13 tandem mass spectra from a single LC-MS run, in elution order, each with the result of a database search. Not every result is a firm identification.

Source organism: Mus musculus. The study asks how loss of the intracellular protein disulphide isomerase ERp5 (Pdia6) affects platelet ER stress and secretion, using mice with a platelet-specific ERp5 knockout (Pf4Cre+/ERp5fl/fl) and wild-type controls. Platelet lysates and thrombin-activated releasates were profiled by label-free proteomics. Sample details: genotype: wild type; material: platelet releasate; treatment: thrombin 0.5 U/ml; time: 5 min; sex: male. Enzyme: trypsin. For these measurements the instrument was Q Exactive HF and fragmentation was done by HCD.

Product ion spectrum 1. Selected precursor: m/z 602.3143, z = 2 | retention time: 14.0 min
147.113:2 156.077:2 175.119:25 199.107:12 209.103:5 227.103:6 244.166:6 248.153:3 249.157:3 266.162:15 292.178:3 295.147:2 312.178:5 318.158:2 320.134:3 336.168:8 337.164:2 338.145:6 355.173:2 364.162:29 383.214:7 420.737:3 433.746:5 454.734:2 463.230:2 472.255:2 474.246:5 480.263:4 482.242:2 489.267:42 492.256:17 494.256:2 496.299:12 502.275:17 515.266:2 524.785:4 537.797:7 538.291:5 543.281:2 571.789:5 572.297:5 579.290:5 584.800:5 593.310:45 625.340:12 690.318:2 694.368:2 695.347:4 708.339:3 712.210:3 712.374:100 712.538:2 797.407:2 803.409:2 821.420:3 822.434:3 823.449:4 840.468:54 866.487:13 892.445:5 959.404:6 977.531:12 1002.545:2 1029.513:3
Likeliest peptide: [Delta:H(2)C(2)]-EAHKSEIAHR
ID confidence: very likely, 90%
Fragment assignments: 175.119: y1, 199.107: a2, 209.103: internal AH, 227.103: b2, 266.162: internal HK, 295.147: y2-NH3, 312.178: y2, 336.168: a3, 364.162: b3, 383.214: y3, 420.737: y7²⁺, 474.246: b4-H2O, 480.263: y8-H2O²⁺, 489.267: y8²⁺, 492.256: b4, 496.299: y4, 515.266: b9²⁺, 524.785: y9²⁺, 579.290: b5, 593.310: precursor-H2O²⁺, 625.340: y5, 690.318: b6-H2O, 694.368: y6-H2O, 695.347: y6-NH3, 708.339: b6, 712.374: y6, 803.409: b7-H2O, 821.420: b7, 823.449: y7-NH3, 840.468: y7, 892.445: b8, 977.531: y8, 1029.513: b9

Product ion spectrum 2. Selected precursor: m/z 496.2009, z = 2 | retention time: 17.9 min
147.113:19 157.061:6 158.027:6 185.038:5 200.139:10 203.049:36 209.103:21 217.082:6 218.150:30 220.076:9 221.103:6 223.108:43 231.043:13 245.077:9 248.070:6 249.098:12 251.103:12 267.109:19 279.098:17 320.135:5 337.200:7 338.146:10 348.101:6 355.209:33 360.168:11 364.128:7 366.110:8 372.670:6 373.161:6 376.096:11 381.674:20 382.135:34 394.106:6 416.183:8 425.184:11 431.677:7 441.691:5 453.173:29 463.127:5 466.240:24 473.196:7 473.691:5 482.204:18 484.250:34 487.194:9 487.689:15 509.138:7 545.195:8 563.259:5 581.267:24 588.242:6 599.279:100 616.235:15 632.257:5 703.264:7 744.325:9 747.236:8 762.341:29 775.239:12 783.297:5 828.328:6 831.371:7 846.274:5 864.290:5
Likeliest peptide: C[Carbamidomethyl]SYD[Dehydrated]EHAK
ID confidence: likely, 65%
Runners-up: C[Carbamidomethyl]S[Dehydrated]YDEHAK, long shot, 20%; C[Carbamidomethyl]SYDE[Dehydrated]HAK, long shot, 5%
Localization is not certain.
Fragment assignments (best match): 147.113: y1, 200.139: y2-H2O, 218.150: y2, 220.076: a2, 248.070: b2, 320.135: internal EHA-H2O, 337.200: y3-H2O, 338.146: internal EHA, 355.209: y3, 364.128: internal D[Dehydrated]EH, 372.670: y6²⁺, 416.183: y7²⁺, 466.240: y4-H2O, 484.250: y4, 487.194: precursor-H2O²⁺, 487.689: precursor-NH3²⁺, 563.259: y5-H2O, 581.267: y5, 744.325: y6, 831.371: y7

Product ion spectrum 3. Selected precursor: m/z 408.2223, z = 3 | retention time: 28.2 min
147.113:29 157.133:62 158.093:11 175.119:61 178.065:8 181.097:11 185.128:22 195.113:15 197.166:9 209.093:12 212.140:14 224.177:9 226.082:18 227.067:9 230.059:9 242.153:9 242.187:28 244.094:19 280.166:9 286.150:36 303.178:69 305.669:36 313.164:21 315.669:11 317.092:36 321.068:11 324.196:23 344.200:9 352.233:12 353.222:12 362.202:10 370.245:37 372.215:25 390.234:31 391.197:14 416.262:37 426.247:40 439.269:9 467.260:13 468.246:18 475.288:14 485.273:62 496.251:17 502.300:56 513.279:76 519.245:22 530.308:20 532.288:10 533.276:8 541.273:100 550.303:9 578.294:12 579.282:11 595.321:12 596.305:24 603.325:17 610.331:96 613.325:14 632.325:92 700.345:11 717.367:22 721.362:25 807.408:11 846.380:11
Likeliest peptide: KLQDQPN[Ammonia-loss]IQR
ID confidence: likely, 75%
Fragment assignments: 158.093: y1-NH3, 175.119: y1, 224.177: b2-H2O, 242.187: b2, 244.094: internal QD, 286.150: y2-NH3, 303.178: y2, 305.669: y5²⁺, 352.233: b3-H2O, 353.222: b3-NH3, 370.245: b3, 416.262: y3, 467.260: b4-H2O, 468.246: b4-NH3, 485.273: b4, 496.251: y4-NH3, 513.279: y4, 595.321: b5-H2O, 596.305: b5-NH3, 610.331: y5, 721.362: y6-NH3, 807.408: b7

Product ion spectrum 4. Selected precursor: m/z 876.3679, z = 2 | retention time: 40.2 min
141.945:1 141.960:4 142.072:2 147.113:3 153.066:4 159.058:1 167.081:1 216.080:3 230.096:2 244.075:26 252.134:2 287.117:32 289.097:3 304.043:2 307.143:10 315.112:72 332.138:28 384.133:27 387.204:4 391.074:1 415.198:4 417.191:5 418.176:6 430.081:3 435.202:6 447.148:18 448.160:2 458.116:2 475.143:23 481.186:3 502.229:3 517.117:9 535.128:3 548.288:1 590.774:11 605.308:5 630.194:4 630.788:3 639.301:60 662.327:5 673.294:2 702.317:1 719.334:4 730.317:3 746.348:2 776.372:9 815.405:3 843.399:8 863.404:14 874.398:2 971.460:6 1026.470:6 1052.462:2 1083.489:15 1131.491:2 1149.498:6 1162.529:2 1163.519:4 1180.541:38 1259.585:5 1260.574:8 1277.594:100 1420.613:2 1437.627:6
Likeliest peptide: [Delta:H(2)C(2)]-C[Carbamidomethyl]GAC[Carbamidomethyl]PPGYSGNGIQC[Carbamidomethyl]K
ID confidence: very likely, 85%
Fragment assignments: 147.113: y1, 159.058: a1, 216.080: a2, 244.075: b2, 252.134: internal PPG, 287.117: a3, 289.097: internal QC[Carbamidomethyl], 307.143: y2, 315.112: b3, 415.198: internal PPGY, 417.191: y3-H2O, 418.176: y3-NH3, 435.202: y3, 447.148: a4, 475.143: b4, 502.229: internal PPGYS, 548.288: y4, 590.774: y11²⁺, 605.308: y5, 630.788: y12-NH3²⁺, 639.301: y12²⁺, 702.317: y6-NH3, 776.372: y7, 863.404: y8, 1026.470: y9, 1083.489: y10, 1162.529: y11-H2O, 1163.519: y11-NH3, 1180.541: y11, 1259.585: y12-H2O, 1260.574: y12-NH3, 1277.594: y12, 1437.627: y13

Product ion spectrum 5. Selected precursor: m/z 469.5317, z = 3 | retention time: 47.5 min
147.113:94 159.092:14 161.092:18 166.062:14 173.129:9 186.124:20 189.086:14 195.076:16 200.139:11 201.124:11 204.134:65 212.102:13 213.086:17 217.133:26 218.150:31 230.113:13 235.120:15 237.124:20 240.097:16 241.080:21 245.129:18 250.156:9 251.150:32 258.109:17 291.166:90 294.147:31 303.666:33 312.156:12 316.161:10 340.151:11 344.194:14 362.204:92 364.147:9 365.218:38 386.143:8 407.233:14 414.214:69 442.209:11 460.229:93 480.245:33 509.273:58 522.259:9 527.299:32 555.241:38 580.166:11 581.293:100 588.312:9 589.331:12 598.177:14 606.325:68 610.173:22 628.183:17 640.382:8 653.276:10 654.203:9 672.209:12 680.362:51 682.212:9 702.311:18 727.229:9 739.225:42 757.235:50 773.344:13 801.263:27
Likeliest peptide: TSEGSWEPFASGK with an aluminium ion in place of three protons (+23.958 Da); the site is not settled
ID confidence: very likely, 90%
Fragment assignments: 147.113: y1, 159.092: imm W, 161.092: a2, 186.124: y2-H2O, 189.086: b2, 204.134: y2, 291.166: y3, 303.666: y6²⁺, 344.194: y4-H2O, 362.204: y4, 509.273: y5, 588.312: y6-H2O, 606.325: y6, 653.276: y12²⁺, 801.263: b7

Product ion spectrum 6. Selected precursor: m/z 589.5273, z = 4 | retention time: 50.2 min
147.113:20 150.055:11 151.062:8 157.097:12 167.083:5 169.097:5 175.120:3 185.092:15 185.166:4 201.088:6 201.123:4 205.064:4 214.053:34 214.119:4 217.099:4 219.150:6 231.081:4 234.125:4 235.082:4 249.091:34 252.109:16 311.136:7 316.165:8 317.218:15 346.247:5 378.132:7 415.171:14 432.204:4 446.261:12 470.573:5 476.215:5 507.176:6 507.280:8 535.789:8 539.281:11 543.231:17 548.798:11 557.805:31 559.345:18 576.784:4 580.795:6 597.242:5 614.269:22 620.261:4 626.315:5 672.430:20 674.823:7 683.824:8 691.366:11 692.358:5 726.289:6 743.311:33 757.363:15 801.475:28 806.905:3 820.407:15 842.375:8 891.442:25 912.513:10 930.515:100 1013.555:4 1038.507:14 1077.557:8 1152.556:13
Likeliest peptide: NHYQAEVFS[Formyl]VNFAESEEAKK
ID confidence: very likely, 90%
Fragment assignments: 147.113: y1, 235.082: b2-NH3, 252.109: b2, 346.247: y3, 415.171: b3, 476.215: internal FS[Formyl]VN, 543.231: b4, 576.784: y10²⁺, 597.242: b5-NH3, 614.269: b5, 626.315: y11²⁺, 674.823: y12-H2O²⁺, 683.824: y12²⁺, 691.366: y6, 726.289: b6-NH3, 743.311: b6, 757.363: y13²⁺, 806.905: y14²⁺, 820.407: y7, 842.375: b7, 891.442: y8, 1038.507: y9, 1152.556: y10

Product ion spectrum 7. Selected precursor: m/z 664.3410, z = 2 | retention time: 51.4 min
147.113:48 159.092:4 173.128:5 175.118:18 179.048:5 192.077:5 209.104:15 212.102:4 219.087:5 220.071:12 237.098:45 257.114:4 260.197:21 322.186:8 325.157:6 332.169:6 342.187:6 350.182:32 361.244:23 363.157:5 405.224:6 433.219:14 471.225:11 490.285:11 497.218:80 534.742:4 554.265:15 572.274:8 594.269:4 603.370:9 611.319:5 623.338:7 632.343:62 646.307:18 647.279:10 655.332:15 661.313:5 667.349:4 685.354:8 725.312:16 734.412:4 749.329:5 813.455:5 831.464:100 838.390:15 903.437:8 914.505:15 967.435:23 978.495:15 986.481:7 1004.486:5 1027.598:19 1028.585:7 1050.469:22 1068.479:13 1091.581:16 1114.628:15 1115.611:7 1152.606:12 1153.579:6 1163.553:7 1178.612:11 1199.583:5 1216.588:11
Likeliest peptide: HS[Formyl]LMPMLETLK
ID confidence: toss-up, 55%
Runners-up: [Formyl]-HSLMPMLETLK, long shot, 25%
Localization is not certain.
Fragment assignments (best match): 147.113: y1, 260.197: y2, 342.187: internal LMP, 361.244: y3, 363.157: b6²⁺, 471.225: internal PMLE, 490.285: y4, 497.218: b4, 534.742: b9²⁺, 572.274: internal PMLET, 594.269: b5, 603.370: y5, 655.332: precursor-H2O²⁺, 685.354: internal PMLETL, 725.312: b6, 734.412: y6, 813.455: y7-H2O, 831.464: y7, 838.390: b7, 967.435: b8, 1050.469: b9-H2O, 1068.479: b9, 1163.553: b10-H2O

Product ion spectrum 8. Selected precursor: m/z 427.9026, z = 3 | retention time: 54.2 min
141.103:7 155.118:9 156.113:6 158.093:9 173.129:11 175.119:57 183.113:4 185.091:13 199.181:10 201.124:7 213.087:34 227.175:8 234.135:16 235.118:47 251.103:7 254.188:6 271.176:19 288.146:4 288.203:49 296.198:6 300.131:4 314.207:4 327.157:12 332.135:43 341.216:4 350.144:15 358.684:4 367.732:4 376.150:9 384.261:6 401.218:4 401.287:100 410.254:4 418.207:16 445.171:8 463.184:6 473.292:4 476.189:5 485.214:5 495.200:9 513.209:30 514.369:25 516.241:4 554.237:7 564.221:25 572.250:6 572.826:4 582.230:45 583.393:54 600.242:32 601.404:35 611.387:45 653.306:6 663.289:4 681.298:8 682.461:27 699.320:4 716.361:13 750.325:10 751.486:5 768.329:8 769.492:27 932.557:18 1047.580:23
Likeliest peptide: HPDYSVS[Dehydrated]LLLR
ID confidence: toss-up, 45%
Runners-up: HPDYS[Dehydrated]VSLLLR, long shot, 35%
Localization is not certain.
Fragment assignments (best match): 155.118: internal S[Dehydrated]L-CO, 158.093: y1-NH3, 175.119: y1, 183.113: internal S[Dehydrated]L, 185.091: internal PD-CO, 199.181: internal LL-CO, 213.087: internal PD, 227.175: internal LL, 235.118: b2, 251.103: internal YS, 271.176: y2-NH3, 288.203: y2, 296.198: internal S[Dehydrated]LL, 332.135: b3-H2O, 350.144: b3, 376.150: internal PDY, 384.261: y3-NH3, 401.287: y3, 463.184: internal PDYS, 485.214: a4, 495.200: b4-H2O, 513.209: b4, 514.369: y4, 572.250: a5, 572.826: y10²⁺, 582.230: b5-H2O, 583.393: y5, 600.242: b5, 681.298: b6-H2O, 682.461: y6, 750.325: b7-H2O, 751.486: y7-H2O, 768.329: b7, 769.492: y7, 932.557: y8, 1047.580: y9

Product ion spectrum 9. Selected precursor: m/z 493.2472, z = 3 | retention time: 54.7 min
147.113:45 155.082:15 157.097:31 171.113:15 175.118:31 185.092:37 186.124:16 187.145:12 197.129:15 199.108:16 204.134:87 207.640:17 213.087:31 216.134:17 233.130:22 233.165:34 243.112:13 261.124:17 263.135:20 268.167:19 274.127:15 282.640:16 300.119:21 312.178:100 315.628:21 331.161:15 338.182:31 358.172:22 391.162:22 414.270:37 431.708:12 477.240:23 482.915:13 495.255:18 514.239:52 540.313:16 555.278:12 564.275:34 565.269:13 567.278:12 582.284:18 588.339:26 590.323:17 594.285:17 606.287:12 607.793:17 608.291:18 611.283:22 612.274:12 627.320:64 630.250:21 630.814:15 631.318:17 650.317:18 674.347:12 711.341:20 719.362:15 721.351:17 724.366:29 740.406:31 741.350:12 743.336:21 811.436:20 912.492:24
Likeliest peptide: SKDFQLFSSPLGK and an aluminium ion in place of three protons (+23.958 Da), position not fixed by the fragments
ID confidence: very likely, 90%
Fragment assignments: 147.113: y1, 186.124: y2-H2O, 199.108: b2-NH3, 204.134: y2, 207.640: y4²⁺, 216.134: b2, 268.167: internal PLG, 315.628: b5²⁺, 414.270: y4, 588.339: y6, 630.250: b5, 743.336: b6

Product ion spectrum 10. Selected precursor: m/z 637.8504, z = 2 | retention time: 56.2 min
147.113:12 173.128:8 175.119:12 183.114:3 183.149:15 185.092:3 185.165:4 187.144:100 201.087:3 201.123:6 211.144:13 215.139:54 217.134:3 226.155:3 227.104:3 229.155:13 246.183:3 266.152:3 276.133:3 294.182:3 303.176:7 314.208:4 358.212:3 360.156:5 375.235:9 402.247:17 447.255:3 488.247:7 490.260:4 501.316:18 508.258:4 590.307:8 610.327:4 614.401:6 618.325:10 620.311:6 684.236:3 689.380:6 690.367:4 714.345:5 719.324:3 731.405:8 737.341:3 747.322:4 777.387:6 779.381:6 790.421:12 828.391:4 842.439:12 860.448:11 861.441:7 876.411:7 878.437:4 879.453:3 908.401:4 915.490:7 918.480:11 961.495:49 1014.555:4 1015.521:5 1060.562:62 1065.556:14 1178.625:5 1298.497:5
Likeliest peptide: TIVTT[Formyl]LQDSIR
ID confidence: very likely, 90%
Fragment assignments: 173.128: internal VT-CO, 175.119: y1, 183.114: internal VT-H2O, 187.144: a2, 201.123: internal VT, 215.139: b2, 314.208: b3, 358.212: y3-NH3, 375.235: y3, 490.260: y4, 618.325: y5, 731.405: y6, 842.439: y7-H2O, 860.448: y7, 961.495: y8, 1060.562: y9

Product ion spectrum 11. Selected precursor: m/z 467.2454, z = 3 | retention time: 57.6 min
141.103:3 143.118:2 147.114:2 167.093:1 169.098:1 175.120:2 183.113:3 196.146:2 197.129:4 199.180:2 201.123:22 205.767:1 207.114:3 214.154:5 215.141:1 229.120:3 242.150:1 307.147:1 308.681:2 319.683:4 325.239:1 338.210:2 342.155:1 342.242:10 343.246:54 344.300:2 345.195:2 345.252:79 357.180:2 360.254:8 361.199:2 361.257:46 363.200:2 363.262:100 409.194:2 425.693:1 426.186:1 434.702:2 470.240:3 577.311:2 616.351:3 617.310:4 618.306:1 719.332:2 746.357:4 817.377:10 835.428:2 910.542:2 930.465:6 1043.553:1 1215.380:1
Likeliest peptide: DLQILAEFH[Carbamidomethyl]EK
ID confidence: long shot, 35%
Runners-up: DLQILAEFHE[Carbamidomethyl]K, long shot, 5%
Localization is not certain.
Fragment assignments (best match): 147.114: y1, 201.123: a2, 229.120: b2, 357.180: b3, 409.194: y6²⁺, 470.240: y3, 577.311: y9-H2O²⁺, 617.310: y4, 618.306: b10-H2O²⁺, 746.357: y5, 817.377: y6, 930.465: y7, 1043.553: y8

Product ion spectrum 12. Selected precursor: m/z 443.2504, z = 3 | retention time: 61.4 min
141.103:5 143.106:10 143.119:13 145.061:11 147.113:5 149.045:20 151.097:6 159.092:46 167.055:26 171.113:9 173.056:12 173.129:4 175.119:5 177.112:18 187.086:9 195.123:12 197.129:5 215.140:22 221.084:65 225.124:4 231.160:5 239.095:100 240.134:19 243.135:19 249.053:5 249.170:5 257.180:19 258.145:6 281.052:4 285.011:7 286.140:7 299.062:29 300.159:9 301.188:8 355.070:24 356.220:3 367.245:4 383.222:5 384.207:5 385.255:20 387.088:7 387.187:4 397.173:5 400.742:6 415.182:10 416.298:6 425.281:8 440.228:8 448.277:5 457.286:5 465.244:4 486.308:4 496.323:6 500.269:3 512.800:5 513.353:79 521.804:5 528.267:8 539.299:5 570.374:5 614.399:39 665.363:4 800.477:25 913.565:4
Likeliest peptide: N[Deamidated]GLELWTPLRK
ID confidence: near certain, 98%
Fragment assignments: 145.061: a2, 147.113: y1, 159.092: imm W, 173.056: b2, 257.180: y4²⁺, 258.145: a3, 286.140: b3, 356.220: internal LEL, 367.245: internal PLR, 387.187: a4, 397.173: b4-H2O, 400.742: y6²⁺, 415.182: b4, 416.298: y3, 448.277: y7-H2O²⁺, 457.286: y7²⁺, 496.323: y4-NH3, 500.269: a5, 512.800: y8-H2O²⁺, 513.353: y4, 521.804: y8²⁺, 528.267: b5, 614.399: y5, 800.477: y6, 913.565: y7

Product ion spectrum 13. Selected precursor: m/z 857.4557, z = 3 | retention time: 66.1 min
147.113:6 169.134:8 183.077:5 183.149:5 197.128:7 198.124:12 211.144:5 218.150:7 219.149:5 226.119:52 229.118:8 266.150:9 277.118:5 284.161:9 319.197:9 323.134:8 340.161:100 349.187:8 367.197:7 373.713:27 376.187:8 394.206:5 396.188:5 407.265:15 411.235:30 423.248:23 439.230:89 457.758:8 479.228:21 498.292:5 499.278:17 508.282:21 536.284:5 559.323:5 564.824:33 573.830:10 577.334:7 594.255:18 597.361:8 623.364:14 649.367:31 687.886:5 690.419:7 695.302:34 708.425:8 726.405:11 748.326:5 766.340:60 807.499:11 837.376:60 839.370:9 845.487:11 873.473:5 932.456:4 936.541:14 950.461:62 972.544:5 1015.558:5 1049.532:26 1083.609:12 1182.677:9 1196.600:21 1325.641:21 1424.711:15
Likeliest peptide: [Delta:H(2)C(2)]-AQNVPLPVSTLVEFVIAATDC[Carbamidomethyl]TAK
ID confidence: very likely, 85%
Fragment assignments: 147.113: y1, 169.134: internal VP-CO, 183.149: internal PL-CO, 197.128: internal VP, 198.124: a2, 211.144: internal PL, 218.150: y2, 226.119: b2, 229.118: internal VE, 266.150: internal PVS-H2O, 277.118: internal EF, 284.161: internal PVS, 319.197: y3, 323.134: b3-NH3, 340.161: b3, 376.187: internal VEF, 407.265: internal VPLP, 411.235: a4, 439.230: b4, 479.228: y4, 498.292: internal PVSTL, 536.284: b5, 594.255: y5, 597.361: internal PVSTLV, 649.367: b6, 695.302: y6, 748.326: y7-H2O, 766.340: y7, 837.376: y8, 845.487: b8, 932.456: y9-H2O, 950.461: y9, 1015.558: b10-H2O, 1049.532: y10, 1196.600: y11, 1325.641: y12, 1424.711: y13